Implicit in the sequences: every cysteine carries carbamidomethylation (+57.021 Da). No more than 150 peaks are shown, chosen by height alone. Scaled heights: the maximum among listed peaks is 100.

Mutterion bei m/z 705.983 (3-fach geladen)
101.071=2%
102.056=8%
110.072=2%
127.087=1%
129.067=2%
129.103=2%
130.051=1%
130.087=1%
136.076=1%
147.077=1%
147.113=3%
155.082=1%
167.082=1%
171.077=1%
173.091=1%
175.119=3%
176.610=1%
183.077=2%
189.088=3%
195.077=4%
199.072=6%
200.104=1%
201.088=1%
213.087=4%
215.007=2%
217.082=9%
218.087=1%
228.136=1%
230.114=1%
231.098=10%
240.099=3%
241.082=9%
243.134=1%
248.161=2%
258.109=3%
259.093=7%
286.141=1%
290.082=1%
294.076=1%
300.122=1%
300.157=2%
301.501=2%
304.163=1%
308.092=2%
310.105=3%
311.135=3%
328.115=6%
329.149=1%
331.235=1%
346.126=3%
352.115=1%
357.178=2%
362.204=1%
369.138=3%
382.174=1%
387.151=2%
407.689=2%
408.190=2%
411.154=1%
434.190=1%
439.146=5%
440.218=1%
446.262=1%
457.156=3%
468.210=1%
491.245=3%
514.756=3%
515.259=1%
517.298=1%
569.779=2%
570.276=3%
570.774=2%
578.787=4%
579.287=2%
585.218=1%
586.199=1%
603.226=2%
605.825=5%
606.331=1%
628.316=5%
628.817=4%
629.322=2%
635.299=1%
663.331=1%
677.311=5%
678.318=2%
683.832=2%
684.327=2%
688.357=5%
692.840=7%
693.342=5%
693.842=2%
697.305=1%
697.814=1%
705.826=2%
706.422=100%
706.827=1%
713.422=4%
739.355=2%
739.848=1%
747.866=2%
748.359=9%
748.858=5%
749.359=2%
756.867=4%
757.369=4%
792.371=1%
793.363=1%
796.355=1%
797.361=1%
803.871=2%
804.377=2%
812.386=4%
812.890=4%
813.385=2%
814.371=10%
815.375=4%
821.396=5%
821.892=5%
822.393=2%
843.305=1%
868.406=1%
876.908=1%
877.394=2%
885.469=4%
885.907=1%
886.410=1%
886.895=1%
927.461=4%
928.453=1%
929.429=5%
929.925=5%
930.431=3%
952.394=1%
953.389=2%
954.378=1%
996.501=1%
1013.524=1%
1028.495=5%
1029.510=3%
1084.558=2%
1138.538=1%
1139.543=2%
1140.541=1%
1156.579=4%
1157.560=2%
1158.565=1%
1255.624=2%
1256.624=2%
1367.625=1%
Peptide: EESEEQEVQTLHADENTK (prob. 99%)
Modified residues: none
Chemical formula: C85H134N24O39
Theoretical neutral mass: 2114.9240 Da
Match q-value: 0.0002
Observed mass: 2114.927 Da
Order not fixed by the main ion series: A13-D14
Identified fragments:
y1: 147.113
y2: 248.161
y3: 362.204
y4: 491.245
y6: 677.311
y7: 814.371
y7^2+: 407.689
y8: 927.461
y9: 1028.495
y9^2+: 514.756
y10: 1156.579
y10^2+: 578.787
y11: 1255.624
y11^2+: 628.316
y12^2+: 692.840
y13^2+: 756.867
y14^2+: 821.396
y15^2+: 885.907
y16^2+: 929.429
b2: 259.093
b3: 346.126
y1-H2O: 129.103
y1-NH3: 130.087
y3-NH3^2+: 173.091
y7-H2O: 796.355
y10-H2O: 1138.538
y10-NH3: 1139.543
y10-H2O^2+: 569.779
y10-NH3^2+: 570.276
y12-NH3: 1367.625
y12-H2O^2+: 683.832
y12-NH3^2+: 684.327
y13-H2O^2+: 747.866
y13-NH3^2+: 748.359
y14-H2O^2+: 812.386
y15-H2O^2+: 876.908
y15-NH3^2+: 877.394
b2-H2O: 241.082
b3-H2O: 328.115
b4-H2O: 457.156
b5-H2O: 586.199
b7-H2O: 843.305
a1: 102.056
a2: 231.098
int(ES-CO): 189.088
int(ES-H2O): 199.072
int(ES): 217.082
int(VQ): 228.136
int(QT): 230.114
int(EQ-H2O): 240.099
int(EQ): 258.109
int(QEV): 357.178
int(EEQ-H2O): 369.138
int(EEQ): 387.151
imm(Q): 101.071
imm(H): 110.072
int(ES) M+1: 218.087
y7^2+ M+1: 408.190
y9^2+ M+1: 515.259
y10-NH3^2+ M+1: 570.774
y10^2+ M+1: 579.287
y11^2+ M+1: 628.817
y11^2+ M+2: 629.322
y6 M+1: 678.318
y12^2+ M+1: 693.342
y12^2+ M+2: 693.842
y13-NH3^2+ M+1: 748.858
y13-NH3^2+ M+2: 749.359
y13^2+ M+1: 757.369
y7-H2O M+1: 797.361
y14-H2O^2+ M+1: 812.890
y14-H2O^2+ M+2: 813.385
y7 M+1: 815.375
y14^2+ M+1: 821.892
y14^2+ M+2: 822.393
y15^2+ M+1: 886.410
y16^2+ M+1: 929.925
y16^2+ M+2: 930.431
y10-NH3 M+1: 1140.541
y11 M+1: 1256.624

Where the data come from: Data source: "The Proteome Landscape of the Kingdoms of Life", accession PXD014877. Sample conditions: organism: Gallus gallus; fraction: high-pH fraction 7. Digest: trypsin. The instrument in this experiment was Q Exactive; ions were fragmented by HCD.